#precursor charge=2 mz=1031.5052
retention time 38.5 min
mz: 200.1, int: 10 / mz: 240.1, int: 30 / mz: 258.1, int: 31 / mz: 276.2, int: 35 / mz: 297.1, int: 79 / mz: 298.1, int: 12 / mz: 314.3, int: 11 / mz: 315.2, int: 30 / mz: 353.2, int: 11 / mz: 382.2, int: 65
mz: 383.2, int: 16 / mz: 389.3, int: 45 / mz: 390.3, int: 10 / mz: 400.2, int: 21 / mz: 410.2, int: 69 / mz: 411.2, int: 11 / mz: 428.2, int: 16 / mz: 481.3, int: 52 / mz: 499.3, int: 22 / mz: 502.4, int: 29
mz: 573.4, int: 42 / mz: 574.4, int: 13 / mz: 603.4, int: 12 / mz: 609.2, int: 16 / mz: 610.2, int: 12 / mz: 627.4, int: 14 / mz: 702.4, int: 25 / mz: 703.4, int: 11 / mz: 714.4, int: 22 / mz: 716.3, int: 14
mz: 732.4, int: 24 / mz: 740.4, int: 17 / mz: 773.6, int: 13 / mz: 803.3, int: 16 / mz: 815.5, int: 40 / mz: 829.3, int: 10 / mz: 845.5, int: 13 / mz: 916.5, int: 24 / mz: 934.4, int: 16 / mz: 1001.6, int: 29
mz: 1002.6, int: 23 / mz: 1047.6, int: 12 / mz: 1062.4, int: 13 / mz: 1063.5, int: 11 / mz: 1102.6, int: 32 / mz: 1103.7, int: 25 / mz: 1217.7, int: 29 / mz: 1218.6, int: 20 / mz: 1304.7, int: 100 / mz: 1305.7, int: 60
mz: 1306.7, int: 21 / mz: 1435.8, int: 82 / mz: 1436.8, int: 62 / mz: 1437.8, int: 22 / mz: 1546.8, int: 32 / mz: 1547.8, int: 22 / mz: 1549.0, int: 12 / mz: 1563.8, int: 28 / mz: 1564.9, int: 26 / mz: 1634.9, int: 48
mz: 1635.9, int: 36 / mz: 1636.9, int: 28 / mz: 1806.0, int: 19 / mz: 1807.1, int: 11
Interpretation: EQGLAQMSDTGELEAIIEK
Match confidence: 99%
Elemental formula: C86H144N22O34S | Mass error: +1.1 ppm | Neutral mass: 2060.996 Da | Residues whose order the peaks leave open: E1-Q2, G11-E12, E18-K19
Interpreted peaks: 276.2 is y2+; 389.3 is y3+; 502.4 is y4+; 573.4 is y5+; 702.4 is y6+; 815.5 is y7+; 1001.6 is y9+; 1102.6 is y10+; 1217.7 is y11+; 1304.7 is y12+; 1435.8 is y13+; 1563.8 is y14+; 1634.9 is y15+; 258.1 is b2+; 315.2 is b3+; 428.2 is b4+; 499.3 is b5+; 627.4 is b6+; 845.5 is b8+; 1546.8 is y14-NH3+; 773.6 is y14-H2O++; 240.1 is b2-H2O+; 297.1 is b3-H2O+; 410.2 is b4-H2O+; 481.3 is b5-H2O+; 740.4 is b7-H2O+; 400.2 is a4+; 609.2 is b6-H2O+ or y11++; 390.3 is y3+ isotope; 574.4 is y5+ isotope; 703.4 is y6+ isotope; 1002.6 is y9+ isotope; 1103.7 is y10+ isotope; 1218.6 is y11+ isotope; 1305.7 is y12+ isotope; 1436.8 is y13+ isotope; 1547.8 is y14-NH3+ isotope; 1564.9 is y14+ isotope; 1635.9 is y15+ isotope

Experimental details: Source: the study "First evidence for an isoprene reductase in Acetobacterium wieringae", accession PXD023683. Sample conditions: organism: enrichment culture (Acetobacterium wieringae and Comamonas sp.); material: cells; medium: H2/bicarbonate minimal medium; treatment: isoprene; time: 10 days. The enzyme used for digestion was trypsin. Spectra were recorded on Orbitrap Fusion Lumos using HCD fragmentation. Fragment m/z values are accurate only to about 0.5.